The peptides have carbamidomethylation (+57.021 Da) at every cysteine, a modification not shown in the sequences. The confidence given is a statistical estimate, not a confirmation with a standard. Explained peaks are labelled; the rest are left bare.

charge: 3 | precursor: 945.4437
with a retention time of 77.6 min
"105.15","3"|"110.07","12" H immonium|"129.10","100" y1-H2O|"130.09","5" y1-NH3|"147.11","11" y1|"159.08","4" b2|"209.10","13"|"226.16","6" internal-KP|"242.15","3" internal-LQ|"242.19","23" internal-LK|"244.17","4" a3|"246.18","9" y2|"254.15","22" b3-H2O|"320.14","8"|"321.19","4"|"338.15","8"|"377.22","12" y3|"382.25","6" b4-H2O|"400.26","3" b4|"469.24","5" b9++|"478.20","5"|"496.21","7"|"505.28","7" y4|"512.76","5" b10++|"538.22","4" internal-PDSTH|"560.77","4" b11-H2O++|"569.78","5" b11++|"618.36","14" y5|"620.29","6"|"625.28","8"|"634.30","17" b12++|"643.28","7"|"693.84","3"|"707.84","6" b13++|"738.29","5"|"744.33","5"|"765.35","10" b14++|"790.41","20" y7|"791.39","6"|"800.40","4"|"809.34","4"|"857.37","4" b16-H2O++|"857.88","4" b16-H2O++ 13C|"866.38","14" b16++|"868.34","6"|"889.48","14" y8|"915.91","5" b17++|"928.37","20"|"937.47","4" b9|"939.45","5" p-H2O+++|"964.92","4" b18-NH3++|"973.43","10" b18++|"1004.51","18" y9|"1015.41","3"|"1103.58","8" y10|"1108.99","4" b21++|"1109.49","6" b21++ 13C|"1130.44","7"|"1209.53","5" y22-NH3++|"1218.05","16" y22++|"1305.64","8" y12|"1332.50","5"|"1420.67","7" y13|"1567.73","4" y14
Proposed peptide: GTLKPDSTHSNEFDSDVDVGDLQMVK
Estimated probability: 0.99
PTMs: none
Theoretical neutral mass: 2833.3076 Da
Mass error: +0.6 ppm
Matched intensity: 77%
Backbone bonds with an ion: 17 of 25
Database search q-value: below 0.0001
Protein's organism: Homo sapiens
Measured neutral mass: 2833.309 Da
Stretches of unproven order: G1-T2, L3-K4, P5-H9, S15-D16, G20-D21

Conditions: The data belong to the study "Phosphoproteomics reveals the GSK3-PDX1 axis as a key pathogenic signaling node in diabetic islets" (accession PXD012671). Species listed for the study: Homo sapiens and Mus musculus. Sample details: material: pancreatic islets. Proteins were cut into peptides with trypsin. Recorded with HCD fragmentation (instrument: Q Exactive).